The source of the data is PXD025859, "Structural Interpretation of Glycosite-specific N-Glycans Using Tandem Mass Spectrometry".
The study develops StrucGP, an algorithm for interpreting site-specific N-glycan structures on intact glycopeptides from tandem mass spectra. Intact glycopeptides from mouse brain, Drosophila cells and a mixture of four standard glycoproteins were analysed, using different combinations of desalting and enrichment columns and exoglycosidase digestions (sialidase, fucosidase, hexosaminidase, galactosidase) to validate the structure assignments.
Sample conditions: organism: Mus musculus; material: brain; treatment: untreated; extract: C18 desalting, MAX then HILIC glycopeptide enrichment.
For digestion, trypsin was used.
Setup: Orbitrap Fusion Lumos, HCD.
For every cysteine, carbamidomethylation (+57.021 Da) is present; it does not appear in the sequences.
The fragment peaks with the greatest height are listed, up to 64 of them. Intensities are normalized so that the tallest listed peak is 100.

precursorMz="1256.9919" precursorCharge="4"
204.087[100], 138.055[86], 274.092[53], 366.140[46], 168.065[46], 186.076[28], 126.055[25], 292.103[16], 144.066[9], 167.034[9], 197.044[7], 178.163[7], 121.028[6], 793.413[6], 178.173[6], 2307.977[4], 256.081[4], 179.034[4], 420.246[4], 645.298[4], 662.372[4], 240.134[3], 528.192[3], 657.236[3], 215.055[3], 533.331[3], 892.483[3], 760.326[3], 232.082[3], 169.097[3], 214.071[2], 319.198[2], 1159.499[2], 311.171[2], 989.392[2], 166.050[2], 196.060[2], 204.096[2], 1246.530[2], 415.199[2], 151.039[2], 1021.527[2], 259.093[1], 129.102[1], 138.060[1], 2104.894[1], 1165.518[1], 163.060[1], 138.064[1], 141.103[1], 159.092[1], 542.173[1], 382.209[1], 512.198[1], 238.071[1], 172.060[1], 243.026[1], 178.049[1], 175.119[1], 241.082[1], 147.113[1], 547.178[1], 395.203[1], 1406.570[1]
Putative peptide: LDWLGN(HexNAc6Hex6Fuc1NeuAc2)CSGLNDDSYGYR isolated at M+1 (0.90)
Mods: an N-glycan of composition HexNAc6Hex6Fuc1NeuAc2 on N6; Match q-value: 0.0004; Organism: Mus musculus
Peak labels:
175.119,y(1)
395.203,y(3)
645.298,y(5)
760.326,y(6)
989.392,y(8)
1159.499,y(10)
1246.530,y(11)
1406.570,y(12)
415.199,b(3)
138.055,HexNAc fragment
144.066,HexNAc fragment
168.065,HexNAc-2H2O
186.076,HexNAc-H2O
204.087,HexNAc
274.092,NeuAc-H2O
292.103,NeuAc
366.140,HexHexNAc
512.198,HexHexNAcFuc
528.192,Hex2HexNAc
657.236,HexHexNAcNeuAc
2104.894,Y0
2307.977,Y1
159.092,Imm-W